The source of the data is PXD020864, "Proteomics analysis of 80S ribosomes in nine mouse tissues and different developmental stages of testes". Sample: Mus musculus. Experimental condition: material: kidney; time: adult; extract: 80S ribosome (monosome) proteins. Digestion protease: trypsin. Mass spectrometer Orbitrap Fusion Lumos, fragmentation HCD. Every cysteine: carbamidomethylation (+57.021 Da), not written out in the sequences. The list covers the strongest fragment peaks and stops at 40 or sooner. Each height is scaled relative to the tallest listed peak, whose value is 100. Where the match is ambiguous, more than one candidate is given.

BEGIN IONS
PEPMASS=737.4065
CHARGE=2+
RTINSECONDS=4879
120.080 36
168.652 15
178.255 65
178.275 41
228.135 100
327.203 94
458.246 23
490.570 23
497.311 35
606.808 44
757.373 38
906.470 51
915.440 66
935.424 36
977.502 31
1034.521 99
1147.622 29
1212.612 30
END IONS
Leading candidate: [+43.0058]-IAVIGAGASGLTCIK
Reliability: 40%
Alternatives: other [60%]
Marked peaks: [(906.470, "y9"), (977.502, "y10"), (1034.521, "y11"), (1147.622, "y12"), (228.135, "b2"), (327.203, "b3"), (497.311, "b5")]